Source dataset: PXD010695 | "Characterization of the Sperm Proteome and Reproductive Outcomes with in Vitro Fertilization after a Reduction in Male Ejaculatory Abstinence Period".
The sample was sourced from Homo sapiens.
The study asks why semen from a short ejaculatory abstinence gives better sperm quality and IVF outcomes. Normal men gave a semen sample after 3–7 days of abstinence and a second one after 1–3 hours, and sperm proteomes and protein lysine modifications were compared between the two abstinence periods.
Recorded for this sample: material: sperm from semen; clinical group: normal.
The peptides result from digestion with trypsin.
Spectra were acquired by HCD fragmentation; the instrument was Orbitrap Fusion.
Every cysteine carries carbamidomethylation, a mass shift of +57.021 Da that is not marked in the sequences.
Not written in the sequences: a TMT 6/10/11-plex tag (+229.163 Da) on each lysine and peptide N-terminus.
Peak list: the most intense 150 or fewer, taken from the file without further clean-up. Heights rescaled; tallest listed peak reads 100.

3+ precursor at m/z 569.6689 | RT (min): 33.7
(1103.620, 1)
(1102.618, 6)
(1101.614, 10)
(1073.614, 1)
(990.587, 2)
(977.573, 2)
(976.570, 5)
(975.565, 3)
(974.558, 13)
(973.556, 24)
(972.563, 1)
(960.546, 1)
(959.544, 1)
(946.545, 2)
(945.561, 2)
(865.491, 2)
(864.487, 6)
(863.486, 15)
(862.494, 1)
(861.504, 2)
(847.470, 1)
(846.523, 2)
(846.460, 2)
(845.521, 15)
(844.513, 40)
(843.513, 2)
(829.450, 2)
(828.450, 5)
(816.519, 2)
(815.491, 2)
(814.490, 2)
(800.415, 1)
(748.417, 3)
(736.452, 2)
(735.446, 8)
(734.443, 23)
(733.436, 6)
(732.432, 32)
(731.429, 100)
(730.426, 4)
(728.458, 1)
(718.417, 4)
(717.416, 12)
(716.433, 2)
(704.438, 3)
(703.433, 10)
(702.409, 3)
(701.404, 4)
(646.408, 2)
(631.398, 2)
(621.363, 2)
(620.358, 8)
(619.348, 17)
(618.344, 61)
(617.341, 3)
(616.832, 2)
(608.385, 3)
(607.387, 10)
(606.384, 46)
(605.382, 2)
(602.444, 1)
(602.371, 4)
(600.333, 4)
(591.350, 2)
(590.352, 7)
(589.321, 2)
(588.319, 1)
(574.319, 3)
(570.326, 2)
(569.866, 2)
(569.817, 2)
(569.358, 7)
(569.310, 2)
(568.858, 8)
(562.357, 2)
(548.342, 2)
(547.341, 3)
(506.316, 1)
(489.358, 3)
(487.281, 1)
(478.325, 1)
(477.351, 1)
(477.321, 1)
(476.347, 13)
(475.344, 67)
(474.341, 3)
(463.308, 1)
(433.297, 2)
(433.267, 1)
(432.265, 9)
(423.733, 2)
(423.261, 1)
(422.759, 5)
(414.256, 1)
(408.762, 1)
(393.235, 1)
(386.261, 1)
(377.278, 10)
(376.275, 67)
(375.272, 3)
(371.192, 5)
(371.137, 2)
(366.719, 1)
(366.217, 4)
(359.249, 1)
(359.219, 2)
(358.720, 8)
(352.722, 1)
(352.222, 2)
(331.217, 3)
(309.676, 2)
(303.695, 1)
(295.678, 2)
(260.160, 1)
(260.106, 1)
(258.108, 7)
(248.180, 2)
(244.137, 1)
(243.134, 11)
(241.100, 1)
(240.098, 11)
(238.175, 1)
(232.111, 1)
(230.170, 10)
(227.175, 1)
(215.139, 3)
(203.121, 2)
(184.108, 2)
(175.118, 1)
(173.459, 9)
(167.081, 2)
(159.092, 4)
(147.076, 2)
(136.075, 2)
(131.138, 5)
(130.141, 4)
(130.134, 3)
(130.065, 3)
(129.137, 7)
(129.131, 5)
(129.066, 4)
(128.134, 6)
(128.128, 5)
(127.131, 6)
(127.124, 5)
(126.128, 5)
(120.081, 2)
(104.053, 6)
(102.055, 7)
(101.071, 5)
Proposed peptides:
1) TTWILEQMVK - 99%
Mods: only the fixed ones | Formula: C73[13C]8H133N15[15N]2O20S | Calculated mass: 1705.9843 Da | Intensity explained: 82% | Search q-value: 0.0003 | Measured neutral mass: 1705.985 Da
Peak annotations:
101.071 → imm. Q
102.055 → imm. E
104.053 → imm. M
126.128 → tag reporter
127.124 → tag reporter
127.131 → tag reporter
128.128 → tag reporter
128.134 → tag reporter
129.131 → tag reporter
129.137 → tag reporter
130.134 → tag reporter
130.141 → tag reporter
131.138 → tag reporter
159.092 → imm. W
215.139 → int LE-CO
227.175 → int IL
230.170 → tag ion
232.111 → int QM-CO
238.175 → y2++
240.098 → int EQ-H2O
241.100 → int EQ-H2O isotope
243.134 → int LE
244.137 → int LE isotope
258.108 → int EQ
260.106 → int QM
303.695 → y3++
331.217 → b1+
359.249 → y1-NH3+
371.192 → int LEQ
376.275 → y1+
377.278 → y1+ isotope
414.256 → b2-H2O+
423.733 → y5-NH3++
432.265 → b2+
433.267 → b2+ isotope
475.344 → y2+
476.347 → y2+ isotope
477.351 → y2+ 2nd isotope
590.352 → a3+
591.350 → a3+ isotope
600.333 → b3-H2O+
606.384 → y3+
607.387 → y3+ isotope
608.385 → y3+ 2nd isotope
618.344 → b3+
619.348 → b3+ isotope
703.433 → a4+
704.438 → a4+ isotope
716.433 → y4-H2O+
717.416 → y4-NH3+
718.417 → y4-NH3+ isotope
731.429 → b4+
732.432 → b4+ isotope
733.436 → b4+ 2nd isotope
734.443 → y4+
735.446 → y4+ isotope
736.452 → y4+ 2nd isotope
816.519 → a5+
844.513 → b5+
845.521 → b5+ isotope
846.460 → y5-NH3+
846.523 → b5+ 2nd isotope
847.470 → y5-NH3+ isotope
863.486 → y5+
864.487 → y5+ isotope
865.491 → y5+ 2nd isotope
945.561 → a6+
959.544 → y6-NH3+
960.546 → y6-NH3+ isotope
973.556 → b6+
974.558 → b6+ isotope
975.565 → b6+ 2nd isotope
976.570 → y6+
977.573 → y6+ isotope
1073.614 → a7+
1101.614 → b7+
1102.618 → b7+ isotope
1103.620 → b7+ 2nd isotope
Probable co-eluting peptide: GSDVIIMLVGNK, charge 3, m/z 568.68; its peaks: y3+ 547.341, b4+ 588.319, y4+ 646.408, b5+ 701.404, b6+ 814.490